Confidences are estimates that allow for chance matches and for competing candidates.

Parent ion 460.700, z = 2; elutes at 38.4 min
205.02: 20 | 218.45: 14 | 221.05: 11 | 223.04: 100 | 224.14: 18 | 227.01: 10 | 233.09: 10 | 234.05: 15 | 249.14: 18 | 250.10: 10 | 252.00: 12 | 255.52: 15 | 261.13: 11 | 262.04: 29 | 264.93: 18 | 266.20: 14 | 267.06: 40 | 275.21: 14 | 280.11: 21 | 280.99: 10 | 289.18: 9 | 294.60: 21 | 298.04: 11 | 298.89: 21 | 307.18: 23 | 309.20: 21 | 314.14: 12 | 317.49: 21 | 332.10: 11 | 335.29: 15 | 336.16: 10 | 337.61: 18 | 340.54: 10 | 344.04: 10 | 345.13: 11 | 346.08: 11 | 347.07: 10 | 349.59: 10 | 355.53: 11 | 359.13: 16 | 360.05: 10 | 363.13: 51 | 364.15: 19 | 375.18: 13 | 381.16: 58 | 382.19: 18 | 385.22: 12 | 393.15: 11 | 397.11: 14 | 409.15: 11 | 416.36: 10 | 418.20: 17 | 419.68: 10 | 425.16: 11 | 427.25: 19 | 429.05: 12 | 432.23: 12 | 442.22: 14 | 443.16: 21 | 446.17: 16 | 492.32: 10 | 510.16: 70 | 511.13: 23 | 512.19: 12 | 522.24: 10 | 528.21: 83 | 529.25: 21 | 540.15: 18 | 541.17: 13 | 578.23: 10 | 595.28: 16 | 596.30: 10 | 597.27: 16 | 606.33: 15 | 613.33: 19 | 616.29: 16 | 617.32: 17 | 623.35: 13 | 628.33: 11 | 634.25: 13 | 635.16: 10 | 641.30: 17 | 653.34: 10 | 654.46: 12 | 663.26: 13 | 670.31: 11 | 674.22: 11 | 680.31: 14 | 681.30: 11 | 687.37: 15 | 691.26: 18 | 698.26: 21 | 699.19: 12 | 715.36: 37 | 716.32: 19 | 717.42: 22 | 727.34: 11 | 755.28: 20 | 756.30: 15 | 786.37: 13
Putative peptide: EHNM(ox)LGGF
Confidence in the match: near certain
Competing matches: n/a
Molecular formula: C39H57N11O13S
Monoisotopic mass: 919.3858 Da
Intensity explained: 34%
Precursor neutral mass: 919.385 Da
Order not fixed by the main ion series: E1-H2
Explained peaks: 205.02 = y2-H2O | 223.04 = y2 | 262.04 = y3-H2O | 267.06 = b2 | 280.11 = y3 | 363.13 = b3-H2O | 381.16 = b3 | 382.19 = b3 M+1 | 393.15 = y4 | 510.16 = b4-H2O | 528.21 = b4 | 529.25 = b4 M+1 | 540.15 = y5 | 641.30 = b5 | 698.26 = b6 | 699.19 = b6 M+1 | 755.28 = b7

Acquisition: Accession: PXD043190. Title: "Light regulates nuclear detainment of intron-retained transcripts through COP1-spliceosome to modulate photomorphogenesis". The sample was obtained from Arabidopsis thaliana. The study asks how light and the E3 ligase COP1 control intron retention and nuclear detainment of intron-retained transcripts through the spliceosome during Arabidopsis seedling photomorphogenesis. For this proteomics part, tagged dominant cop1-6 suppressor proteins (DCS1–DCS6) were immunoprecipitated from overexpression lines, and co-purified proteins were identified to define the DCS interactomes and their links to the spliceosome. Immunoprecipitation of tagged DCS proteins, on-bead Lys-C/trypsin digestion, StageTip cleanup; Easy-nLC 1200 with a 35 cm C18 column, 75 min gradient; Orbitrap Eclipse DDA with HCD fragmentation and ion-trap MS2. The digesting enzyme was trypsin. Precursor fragmentation: HCD. Fragment m/z values are accurate only to about 0.5.